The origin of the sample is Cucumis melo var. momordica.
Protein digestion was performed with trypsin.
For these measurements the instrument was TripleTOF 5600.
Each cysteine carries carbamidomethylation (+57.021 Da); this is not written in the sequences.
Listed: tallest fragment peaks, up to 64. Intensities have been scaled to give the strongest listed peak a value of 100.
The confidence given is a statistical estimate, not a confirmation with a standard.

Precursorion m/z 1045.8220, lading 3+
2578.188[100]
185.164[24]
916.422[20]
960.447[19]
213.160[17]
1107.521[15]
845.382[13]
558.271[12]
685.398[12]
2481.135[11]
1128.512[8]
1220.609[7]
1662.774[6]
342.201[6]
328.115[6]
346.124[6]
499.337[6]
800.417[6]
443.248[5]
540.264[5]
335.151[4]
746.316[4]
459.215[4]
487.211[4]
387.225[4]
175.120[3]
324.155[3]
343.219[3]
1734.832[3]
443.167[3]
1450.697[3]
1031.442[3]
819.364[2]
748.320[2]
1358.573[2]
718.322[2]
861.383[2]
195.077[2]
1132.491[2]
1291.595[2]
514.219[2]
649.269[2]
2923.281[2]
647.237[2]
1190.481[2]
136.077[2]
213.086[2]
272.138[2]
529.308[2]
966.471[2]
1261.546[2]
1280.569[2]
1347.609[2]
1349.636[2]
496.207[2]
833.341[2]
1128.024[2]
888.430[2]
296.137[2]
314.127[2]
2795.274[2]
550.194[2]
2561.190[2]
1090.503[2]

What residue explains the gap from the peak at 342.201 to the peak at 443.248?
The observed gap, 101.047, agrees with the residue mass of threonine (T), 101.048.

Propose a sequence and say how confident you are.
VIETDPPEYCVVAPDTEIFCDGEPVKR (0.99)

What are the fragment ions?
2578.188 -> y22, 185.164 -> a2, 960.447 -> y8, 213.160 -> b2, 1107.521 -> y9, 558.271 -> b5, 685.398 -> y6, 2481.135 -> y21, 1220.609 -> y10, 1662.774 -> y14, 342.201 -> b3, 328.115 -> int. ETD-H2O, 346.124 -> int. ETD, 499.337 -> y4, 800.417 -> y7, 443.248 -> b4, 540.264 -> b5-H2O, 746.316 -> int. PPEYCV, 175.120 -> y1, 324.155 -> int. PPE, 1450.697 -> y12, 2923.281 -> y25, 136.077 -> Y immonium, 213.086 -> int. DP, 966.471 -> y17++, 1349.636 -> y11, 1128.024 -> y19++, 550.194 -> int. PEYC, 2561.190 -> y22-NH3, 1090.503 -> y9-NH3

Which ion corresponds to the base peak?
The peak at m/z 2578.188 is the ion y22, which here means the last 22 residues (PPEYCVVAPDTEIFCDGEPVKR), charge 1+.

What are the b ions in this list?
b2, b3, b4 and b5.